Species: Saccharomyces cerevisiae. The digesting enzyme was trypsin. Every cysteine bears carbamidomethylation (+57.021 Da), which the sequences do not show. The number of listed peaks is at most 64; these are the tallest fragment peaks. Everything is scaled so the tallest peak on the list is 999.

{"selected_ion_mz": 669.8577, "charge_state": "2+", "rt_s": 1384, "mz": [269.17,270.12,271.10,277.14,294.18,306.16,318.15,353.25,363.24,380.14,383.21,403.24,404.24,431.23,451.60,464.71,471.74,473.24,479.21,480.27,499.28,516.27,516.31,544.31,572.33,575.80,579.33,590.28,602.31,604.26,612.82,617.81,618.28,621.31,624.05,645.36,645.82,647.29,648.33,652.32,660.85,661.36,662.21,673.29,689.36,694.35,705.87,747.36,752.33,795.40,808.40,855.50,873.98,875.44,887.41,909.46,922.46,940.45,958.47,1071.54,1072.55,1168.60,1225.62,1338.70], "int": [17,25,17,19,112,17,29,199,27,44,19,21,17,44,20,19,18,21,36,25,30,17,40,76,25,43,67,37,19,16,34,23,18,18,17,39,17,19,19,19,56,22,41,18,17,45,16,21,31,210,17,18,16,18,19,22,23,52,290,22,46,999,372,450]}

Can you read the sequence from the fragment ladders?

From precursor m/z 669.8577 and charge 2+, the neutral mass comes to 1337.701 Da.

With water plus a proton (19.018) as the starting point, the y ladder from the C-terminus reads:
y2 294.18: +275.16 = maybe F + K; order not shown
y3 480.27: +186.09 = W
y4 579.33: +99.06 = V
y5 694.35: +115.02 = D
y6 795.40: +101.05 = T
y7 958.47: +163.07 = Y
y8 1071.54: +113.07 = L/I
y9 1168.60: +97.06 = P
y10 1225.62: +57.02 = G
Beyond the last y ion, up to the whole peptide (MH+): 113.09 = L/I

b ions read from the N-terminal end; the starting point is a proton (1.007):
b? 544.31: +543.30 = an open gap
b? 645.36: +101.05 = T

So far the sequence reads LGPLYTDVW<gap 275.16>, with masses in place of the unread parts. Each L may be isoleucine.

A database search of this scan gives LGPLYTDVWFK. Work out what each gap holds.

FK accounts for the 275.16 gap (calc. 275.163).
The whole peptide comes to 1337.702 Da, against 1337.701 measured.

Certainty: very strong, 99%
Matched peaks: 294.18 (y(2)), 363.24 (b(4)-H2O), 380.14 (internal YTD), 431.23 (internal GPLY), 479.21 (internal YTDV), 480.27 (y(3)), 516.31 (a(5)), 544.31 (b(5)), 575.80 (y(9)-H2O++), 579.33 (y(4)), 590.28 (internal PLYTD), 645.36 (b(6)), 660.85 (precursor-H2O++), 661.36 (precursor-NH3++), 694.35 (y(5)), 795.40 (y(6)), 940.45 (y(7)-H2O), 958.47 (y(7)), 1071.54 (y(8)), 1168.60 (y(9)), 1225.62 (y(10)), 1338.70 (precursor)